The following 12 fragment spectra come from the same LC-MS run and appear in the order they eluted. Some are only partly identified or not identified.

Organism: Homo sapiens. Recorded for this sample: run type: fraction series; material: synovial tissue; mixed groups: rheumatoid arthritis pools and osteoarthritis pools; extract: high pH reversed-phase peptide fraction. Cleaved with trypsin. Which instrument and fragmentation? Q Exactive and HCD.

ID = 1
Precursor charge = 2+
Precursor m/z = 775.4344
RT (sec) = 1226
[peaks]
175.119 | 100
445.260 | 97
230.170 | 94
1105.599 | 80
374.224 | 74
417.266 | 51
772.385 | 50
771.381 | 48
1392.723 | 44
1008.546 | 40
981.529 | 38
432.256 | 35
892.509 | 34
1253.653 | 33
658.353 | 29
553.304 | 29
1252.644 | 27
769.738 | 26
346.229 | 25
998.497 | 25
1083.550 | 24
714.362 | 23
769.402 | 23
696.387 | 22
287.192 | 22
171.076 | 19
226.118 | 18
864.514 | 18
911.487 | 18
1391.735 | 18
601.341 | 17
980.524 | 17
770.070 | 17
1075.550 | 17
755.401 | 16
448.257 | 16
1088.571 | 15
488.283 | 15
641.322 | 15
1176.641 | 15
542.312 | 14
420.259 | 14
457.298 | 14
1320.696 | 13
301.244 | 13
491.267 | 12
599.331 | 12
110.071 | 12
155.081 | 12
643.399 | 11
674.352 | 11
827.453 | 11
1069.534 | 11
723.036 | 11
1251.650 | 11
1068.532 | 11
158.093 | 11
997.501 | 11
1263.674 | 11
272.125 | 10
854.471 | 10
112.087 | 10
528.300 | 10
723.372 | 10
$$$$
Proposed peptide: (tmt)-GSAPPGPVPEGSIR, probability 0.90
Fragment ions: 112.087 imm(R-NH3); 155.081 internal PG; 158.093 y1-NH3; 175.119 y1; 230.170 intact tag; 287.192 b1; 346.229 a2; 374.224 b2; 417.266 a3; 432.256 y4; 445.260 b3; 448.257 internal PPGPV; 542.312 b4; 553.304 y11^2; 641.322 y6-NH3; 658.353 y6; 696.387 b6; 854.471 y8; 864.514 a8; 892.509 b8; 911.487 y9; 1008.546 y10; 1088.571 y11-NH3; 1105.599 y11; 1176.641 y12; 1263.674 y13

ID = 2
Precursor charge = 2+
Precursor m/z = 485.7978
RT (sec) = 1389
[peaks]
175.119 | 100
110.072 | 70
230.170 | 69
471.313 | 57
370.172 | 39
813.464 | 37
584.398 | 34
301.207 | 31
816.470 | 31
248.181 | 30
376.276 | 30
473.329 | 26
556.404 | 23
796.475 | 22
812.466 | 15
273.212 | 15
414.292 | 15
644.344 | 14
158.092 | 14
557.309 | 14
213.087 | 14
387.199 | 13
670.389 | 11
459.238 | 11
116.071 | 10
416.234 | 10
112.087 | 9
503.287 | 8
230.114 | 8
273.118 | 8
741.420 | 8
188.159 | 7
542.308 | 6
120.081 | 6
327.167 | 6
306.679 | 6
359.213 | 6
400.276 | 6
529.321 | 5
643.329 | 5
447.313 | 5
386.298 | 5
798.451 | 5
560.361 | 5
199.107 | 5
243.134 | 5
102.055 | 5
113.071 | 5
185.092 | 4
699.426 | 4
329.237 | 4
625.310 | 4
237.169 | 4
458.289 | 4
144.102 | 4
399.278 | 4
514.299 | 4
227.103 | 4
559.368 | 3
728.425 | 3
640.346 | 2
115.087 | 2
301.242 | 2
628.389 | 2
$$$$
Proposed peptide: (tmt)-ALGLDPR, probability 0.90
Fragment ions: 112.087 imm(R-NH3); 158.092 y1-NH3; 175.119 y1; 230.170 intact tag; 273.212 a1; 301.207 b1; 370.172 y3-NH3; 386.298 a2; 387.199 y3; 414.292 b2; 471.313 b3; 556.404 a4; 557.309 y5; 584.398 b4; 670.389 y6; 699.426 b5; 796.475 b6

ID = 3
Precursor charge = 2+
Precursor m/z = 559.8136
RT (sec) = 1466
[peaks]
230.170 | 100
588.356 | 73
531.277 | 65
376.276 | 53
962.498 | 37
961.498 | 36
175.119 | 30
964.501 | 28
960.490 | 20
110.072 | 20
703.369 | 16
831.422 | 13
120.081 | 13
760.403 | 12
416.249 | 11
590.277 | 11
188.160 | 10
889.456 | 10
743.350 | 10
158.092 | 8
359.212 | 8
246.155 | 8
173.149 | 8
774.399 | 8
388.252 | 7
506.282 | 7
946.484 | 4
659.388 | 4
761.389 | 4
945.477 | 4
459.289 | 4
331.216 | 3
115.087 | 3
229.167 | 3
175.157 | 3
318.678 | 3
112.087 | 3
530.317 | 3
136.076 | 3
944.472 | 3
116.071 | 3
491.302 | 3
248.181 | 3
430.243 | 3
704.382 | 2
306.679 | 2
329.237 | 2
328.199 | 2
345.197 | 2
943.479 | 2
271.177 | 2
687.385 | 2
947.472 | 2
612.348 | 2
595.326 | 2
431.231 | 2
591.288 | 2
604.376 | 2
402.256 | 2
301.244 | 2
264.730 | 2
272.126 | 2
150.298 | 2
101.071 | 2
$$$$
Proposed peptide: (tmt)-EAC(cam)LAGLR, probability 0.99
Fragment ions: 112.087 imm(R-NH3); 158.092 y1-NH3; 175.119 y1; 230.170 intact tag; 271.177 y2-NH3; 328.199 y3-NH3; 331.216 a1; 345.197 y6^2; 359.212 b1; 402.256 a2; 430.243 b2; 590.277 b3; 703.369 b4; 760.403 y7; 774.399 b5; 831.422 b6

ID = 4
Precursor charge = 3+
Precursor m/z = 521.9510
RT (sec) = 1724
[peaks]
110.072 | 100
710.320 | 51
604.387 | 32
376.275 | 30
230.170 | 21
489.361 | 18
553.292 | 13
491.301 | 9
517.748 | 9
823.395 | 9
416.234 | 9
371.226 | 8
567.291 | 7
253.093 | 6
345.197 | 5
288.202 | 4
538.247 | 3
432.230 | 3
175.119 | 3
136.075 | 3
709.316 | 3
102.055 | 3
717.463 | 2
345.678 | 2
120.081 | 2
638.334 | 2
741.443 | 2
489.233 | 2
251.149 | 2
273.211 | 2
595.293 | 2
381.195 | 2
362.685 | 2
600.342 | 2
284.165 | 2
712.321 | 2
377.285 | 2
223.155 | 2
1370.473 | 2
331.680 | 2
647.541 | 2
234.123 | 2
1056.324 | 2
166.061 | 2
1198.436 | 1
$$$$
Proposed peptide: (tmt)-DSYDLHDLK(tmt), probability 0.99
Fragment ions: 110.072 imm(H); 136.075 imm(Y); 223.155 internal LH-CO; 230.170 intact tag; 251.149 internal LH; 253.093 internal HD; 345.197 b1; 371.226 y4^2; 376.275 y1; 432.230 b2; 489.361 y2; 538.247 b7^2; 567.291 a3; 595.293 b3; 604.387 y3; 710.320 b4; 741.443 y4; 823.395 b5

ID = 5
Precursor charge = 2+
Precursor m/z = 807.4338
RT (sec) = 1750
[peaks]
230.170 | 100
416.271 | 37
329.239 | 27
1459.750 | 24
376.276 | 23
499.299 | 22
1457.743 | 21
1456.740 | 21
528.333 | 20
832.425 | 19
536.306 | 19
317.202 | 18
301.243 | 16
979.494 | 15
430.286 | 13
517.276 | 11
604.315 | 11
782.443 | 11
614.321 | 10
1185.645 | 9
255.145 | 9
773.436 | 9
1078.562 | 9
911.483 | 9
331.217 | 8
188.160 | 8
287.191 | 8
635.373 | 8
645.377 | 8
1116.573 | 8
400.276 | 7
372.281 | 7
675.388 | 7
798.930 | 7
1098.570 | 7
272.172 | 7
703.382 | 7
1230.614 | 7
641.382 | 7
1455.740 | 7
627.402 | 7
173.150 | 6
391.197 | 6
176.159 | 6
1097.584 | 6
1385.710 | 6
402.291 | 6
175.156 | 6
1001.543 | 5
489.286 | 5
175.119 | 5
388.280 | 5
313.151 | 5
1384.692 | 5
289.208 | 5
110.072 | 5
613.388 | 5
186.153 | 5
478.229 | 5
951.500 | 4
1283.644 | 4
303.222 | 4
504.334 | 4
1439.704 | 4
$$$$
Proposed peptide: (tmt)-TGESVEFVC(cam)K(tmt), probability 0.99
Fragment ions: 230.170 intact tag; 303.222 a1; 331.217 b1; 376.276 y1; 489.286 a3; 517.276 b3; 536.306 y2; 604.315 b4; 635.373 y3; 675.388 a5; 703.382 b5; 782.443 y4; 832.425 b6; 911.483 y5; 951.500 a7; 979.494 b7; 1078.562 b8; 1097.584 y7; 1283.644 y9

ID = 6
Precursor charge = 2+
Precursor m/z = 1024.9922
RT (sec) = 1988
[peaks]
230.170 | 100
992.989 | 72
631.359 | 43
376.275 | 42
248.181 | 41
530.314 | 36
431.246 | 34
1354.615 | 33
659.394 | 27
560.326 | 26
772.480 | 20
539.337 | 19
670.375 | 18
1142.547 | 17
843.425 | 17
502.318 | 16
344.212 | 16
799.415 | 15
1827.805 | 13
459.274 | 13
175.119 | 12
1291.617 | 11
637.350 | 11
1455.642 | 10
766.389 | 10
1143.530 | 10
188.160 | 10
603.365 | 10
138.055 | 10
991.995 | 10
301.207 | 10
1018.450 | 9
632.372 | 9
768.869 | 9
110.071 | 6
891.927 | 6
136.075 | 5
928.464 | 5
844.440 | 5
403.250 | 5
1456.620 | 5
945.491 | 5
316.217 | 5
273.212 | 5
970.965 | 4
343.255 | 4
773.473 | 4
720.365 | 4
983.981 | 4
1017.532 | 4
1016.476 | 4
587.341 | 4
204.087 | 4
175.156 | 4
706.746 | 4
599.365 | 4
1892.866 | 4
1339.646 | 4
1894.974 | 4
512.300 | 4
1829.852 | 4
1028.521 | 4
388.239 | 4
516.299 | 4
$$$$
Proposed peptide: (tmt)-NSVTPDM(ox)MEEMYK(tmt), probability 0.60; (tmt)-NSVTPDMM(ox)EEMYK(tmt), probability 0.35
These differ only in where the modification sits.
Fragment ions under the best match: 136.075 imm(Y); 230.170 intact tag; 316.217 a1; 344.212 b1; 376.275 y1; 403.250 a2; 431.246 b2; 502.318 a3; 512.300 b3-H2O; 530.314 b3; 539.337 y2; 603.365 a4; 631.359 b4; 670.375 y3; 799.415 y4; 843.425 b6; 928.464 y5; 992.989 parent-CH4SO^2; 1016.476 parent-NH3^2; 1354.615 y9-CH4SO

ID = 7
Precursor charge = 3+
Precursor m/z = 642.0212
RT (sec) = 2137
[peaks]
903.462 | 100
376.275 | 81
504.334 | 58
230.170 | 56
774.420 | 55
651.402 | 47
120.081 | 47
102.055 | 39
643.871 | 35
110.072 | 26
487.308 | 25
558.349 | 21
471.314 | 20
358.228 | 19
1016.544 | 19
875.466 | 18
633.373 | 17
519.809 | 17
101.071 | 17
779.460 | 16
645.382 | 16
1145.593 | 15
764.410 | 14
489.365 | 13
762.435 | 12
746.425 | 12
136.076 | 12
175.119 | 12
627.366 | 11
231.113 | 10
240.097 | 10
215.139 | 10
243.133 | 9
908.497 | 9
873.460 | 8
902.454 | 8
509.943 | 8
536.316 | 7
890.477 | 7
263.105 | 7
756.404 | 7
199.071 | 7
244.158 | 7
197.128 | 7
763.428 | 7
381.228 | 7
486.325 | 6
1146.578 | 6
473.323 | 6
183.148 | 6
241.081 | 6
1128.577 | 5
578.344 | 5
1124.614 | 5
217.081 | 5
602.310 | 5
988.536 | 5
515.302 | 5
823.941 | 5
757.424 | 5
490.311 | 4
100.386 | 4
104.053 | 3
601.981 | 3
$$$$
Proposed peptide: (tmt)-QLSSEELEQFQK(tmt), probability 0.99
Fragment ions: 101.071 imm(Q); 102.055 imm(E); 120.081 imm(F); 199.071 internal SE-H2O; 215.139 internal EL-CO; 217.081 internal SE; 230.170 intact tag; 243.133 internal EL; 244.158 y2-NH3^2; 358.228 b1; 376.275 y1; 471.314 b2; 486.325 y2-H2O; 487.308 y2-NH3; 504.334 y2; 558.349 b3; 627.366 b4-H2O; 645.382 b4; 651.402 y3; 746.425 a5; 756.404 b5-H2O; 762.435 y4-NH3; 774.420 b5; 779.460 y4; 875.466 a6; 903.462 b6; 908.497 y5; 1016.544 b7; 1145.593 b8

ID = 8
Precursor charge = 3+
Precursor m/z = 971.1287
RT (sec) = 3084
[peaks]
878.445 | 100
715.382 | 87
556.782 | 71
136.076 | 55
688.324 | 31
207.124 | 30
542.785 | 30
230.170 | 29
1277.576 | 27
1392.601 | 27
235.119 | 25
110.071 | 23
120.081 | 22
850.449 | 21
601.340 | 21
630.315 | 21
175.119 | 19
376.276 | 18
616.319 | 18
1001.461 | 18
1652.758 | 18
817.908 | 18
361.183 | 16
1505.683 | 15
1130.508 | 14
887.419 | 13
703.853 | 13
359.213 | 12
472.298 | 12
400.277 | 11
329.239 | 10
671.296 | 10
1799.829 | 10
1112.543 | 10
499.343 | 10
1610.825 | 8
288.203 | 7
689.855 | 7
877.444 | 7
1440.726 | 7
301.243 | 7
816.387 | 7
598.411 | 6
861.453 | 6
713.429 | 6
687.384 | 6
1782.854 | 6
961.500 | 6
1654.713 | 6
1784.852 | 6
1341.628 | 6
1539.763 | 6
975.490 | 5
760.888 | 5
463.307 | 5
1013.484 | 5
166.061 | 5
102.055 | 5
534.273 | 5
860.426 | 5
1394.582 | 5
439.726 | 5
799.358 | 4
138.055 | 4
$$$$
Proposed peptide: (tmt)-EIENYPHFFLDFENAQPTEGER, probability 0.99
Fragment ions: 102.055 imm(E); 110.071 imm(H); 120.081 imm(F); 136.076 imm(Y); 175.119 y1; 207.124 internal PH-CO; 230.170 intact tag; 235.119 internal PH; 359.213 b1; 361.183 y3; 472.298 b2; 556.782 b7^2; 601.340 b3; 630.315 b8^2; 671.296 y6-NH3; 687.384 a4; 688.324 y6; 703.853 b9^2; 715.382 b4; 799.358 y7-NH3; 816.387 y7; 817.908 b11^2; 850.449 a5; 860.426 b5-H2O; 878.445 b5; 887.419 y8; 975.490 b6; 1001.461 y9; 1112.543 b7; 1130.508 y10; 1277.576 y11; 1392.601 y12; 1505.683 y13; 1652.758 y14; 1799.829 y15

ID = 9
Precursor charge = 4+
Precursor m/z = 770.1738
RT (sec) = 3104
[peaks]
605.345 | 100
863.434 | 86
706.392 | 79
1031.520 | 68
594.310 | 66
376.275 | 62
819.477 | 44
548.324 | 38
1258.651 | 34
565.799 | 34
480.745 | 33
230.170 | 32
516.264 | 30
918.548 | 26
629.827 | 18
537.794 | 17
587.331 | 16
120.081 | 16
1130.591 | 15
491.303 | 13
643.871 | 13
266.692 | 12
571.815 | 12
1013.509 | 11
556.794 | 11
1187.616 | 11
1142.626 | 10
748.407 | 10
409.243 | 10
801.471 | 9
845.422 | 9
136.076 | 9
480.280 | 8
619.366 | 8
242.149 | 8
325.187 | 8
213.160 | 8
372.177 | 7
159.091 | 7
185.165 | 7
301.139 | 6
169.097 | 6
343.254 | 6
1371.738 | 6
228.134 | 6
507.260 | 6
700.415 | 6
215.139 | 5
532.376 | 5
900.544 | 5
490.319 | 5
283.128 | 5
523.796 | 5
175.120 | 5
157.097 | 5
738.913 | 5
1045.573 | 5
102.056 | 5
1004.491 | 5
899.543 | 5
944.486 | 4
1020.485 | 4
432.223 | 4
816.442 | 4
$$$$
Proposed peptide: (tmt)-DK(tmt)DQEVLLQTFLDDASPGDK(tmt)R, probability 0.90
Fragment ions: 102.056 imm(E); 120.081 imm(F); 175.120 y1; 230.170 intact tag; 266.692 y2^2; 409.243 b3^2; 480.280 y7^2; 532.376 y2; 537.794 b5^2; 587.331 b6^2; 643.871 b7^2; 700.415 b8^2; 801.471 y5; 1130.591 b16-NH3^2; 1187.616 b17^2

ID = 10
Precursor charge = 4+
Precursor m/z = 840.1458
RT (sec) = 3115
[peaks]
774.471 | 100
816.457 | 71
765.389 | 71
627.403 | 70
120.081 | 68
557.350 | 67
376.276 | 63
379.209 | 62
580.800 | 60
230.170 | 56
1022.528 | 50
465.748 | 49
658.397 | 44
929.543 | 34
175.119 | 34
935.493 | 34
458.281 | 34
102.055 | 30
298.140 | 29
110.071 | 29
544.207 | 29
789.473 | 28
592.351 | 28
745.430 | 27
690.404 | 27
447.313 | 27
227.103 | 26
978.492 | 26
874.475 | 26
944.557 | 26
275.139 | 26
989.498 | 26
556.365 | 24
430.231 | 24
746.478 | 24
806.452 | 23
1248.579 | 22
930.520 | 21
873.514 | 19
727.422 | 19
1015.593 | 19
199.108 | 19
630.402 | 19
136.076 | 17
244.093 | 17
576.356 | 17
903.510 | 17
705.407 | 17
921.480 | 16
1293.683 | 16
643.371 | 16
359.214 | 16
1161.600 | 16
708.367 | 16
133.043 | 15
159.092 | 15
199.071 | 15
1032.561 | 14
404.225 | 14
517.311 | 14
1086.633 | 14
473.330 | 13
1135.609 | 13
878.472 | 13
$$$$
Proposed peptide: (tmt)-EVVTSEDGSDC(cam)PEAMDLGTLSGIGTLDGFR, probability 0.99
Fragment ions: 102.055 imm(E); 120.081 imm(F); 133.043 imm(C(cam)); 175.119 y1; 230.170 intact tag; 298.140 internal PEA; 359.214 b1; 379.209 y3; 458.281 b2; 544.207 internal PEAMD; 557.350 b3; 630.402 a4; 658.397 b4; 708.367 y6; 727.422 b5-H2O; 745.430 b5; 765.389 y7; 874.475 b6; 878.472 y8; 935.493 y9; 989.498 b7; 1022.528 y10; 1135.609 y11; 1248.579 b10; 1293.683 y13

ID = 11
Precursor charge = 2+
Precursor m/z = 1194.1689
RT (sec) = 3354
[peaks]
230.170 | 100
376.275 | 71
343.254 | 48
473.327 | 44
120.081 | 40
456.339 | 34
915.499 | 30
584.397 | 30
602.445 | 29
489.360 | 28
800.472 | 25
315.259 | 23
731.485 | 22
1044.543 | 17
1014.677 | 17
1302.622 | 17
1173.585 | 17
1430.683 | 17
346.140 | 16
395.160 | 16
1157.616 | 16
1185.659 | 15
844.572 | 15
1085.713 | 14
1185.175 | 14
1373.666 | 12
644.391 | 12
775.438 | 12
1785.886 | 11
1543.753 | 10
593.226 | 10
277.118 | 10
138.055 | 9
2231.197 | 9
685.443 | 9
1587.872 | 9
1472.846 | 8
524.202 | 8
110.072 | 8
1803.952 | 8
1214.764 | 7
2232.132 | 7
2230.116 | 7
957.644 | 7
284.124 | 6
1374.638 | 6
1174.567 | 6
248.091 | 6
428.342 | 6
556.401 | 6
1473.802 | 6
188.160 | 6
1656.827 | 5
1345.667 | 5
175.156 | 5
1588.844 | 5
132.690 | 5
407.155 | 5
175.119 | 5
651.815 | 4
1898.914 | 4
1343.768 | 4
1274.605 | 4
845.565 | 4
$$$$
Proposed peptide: (tmt)-LLQTDDEEEAGLLELLK(tmt), probability 0.99
Fragment ions: 230.170 intact tag; 315.259 a1; 343.254 b1; 376.275 y1; 428.342 a2; 456.339 b2; 489.360 y2; 556.401 a3; 584.397 b3; 602.445 y3; 685.443 b4; 731.485 y4; 800.472 b5; 844.572 y5; 915.499 b6; 957.644 y6; 1014.677 y7; 1044.543 b7; 1085.713 y8; 1173.585 b8; 1185.175 parent-H2O^2; 1185.659 parent-NH3^2; 1214.764 y9; 1302.622 b9; 1345.667 a10; 1373.666 b10; 1430.683 b11; 1472.846 y11; 1543.753 b12; 1587.872 y12; 1785.886 b14; 1803.952 y14

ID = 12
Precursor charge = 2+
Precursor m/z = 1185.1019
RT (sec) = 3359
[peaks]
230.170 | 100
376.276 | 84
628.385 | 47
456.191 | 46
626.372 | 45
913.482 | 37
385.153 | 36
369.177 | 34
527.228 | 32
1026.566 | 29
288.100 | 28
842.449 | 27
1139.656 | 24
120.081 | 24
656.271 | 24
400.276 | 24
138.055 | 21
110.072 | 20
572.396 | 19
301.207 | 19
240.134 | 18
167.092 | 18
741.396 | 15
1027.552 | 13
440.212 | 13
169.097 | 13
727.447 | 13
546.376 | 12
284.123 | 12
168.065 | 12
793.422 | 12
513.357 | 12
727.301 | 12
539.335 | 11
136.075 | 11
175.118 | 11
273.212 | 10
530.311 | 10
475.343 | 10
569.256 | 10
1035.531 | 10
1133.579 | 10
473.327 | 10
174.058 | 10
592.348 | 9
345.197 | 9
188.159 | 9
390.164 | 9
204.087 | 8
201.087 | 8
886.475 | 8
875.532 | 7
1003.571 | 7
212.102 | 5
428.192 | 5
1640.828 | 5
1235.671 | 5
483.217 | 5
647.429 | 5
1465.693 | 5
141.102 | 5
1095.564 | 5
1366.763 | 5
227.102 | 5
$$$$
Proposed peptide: (ac)-MNPAAEAEFNILLATDSYK(tmt), probability 0.99
Fragment ions: 120.081 imm(F); 136.075 imm(Y); 141.102 internal PA-CO; 169.097 internal PA; 174.058 b1; 201.087 internal AE; 212.102 internal NP; 230.170 intact tag; 240.134 internal PAA; 288.100 b2; 369.177 internal PAAE; 376.276 y1; 385.153 b3; 440.212 internal PAAEA; 456.191 b4; 527.228 b5; 539.335 y2; 569.256 internal PAAEAE; 626.372 y3; 656.271 b6; 727.301 b7; 741.396 y4; 842.449 y5; 913.482 y6; 1026.566 y7; 1139.656 y8; 1366.763 y10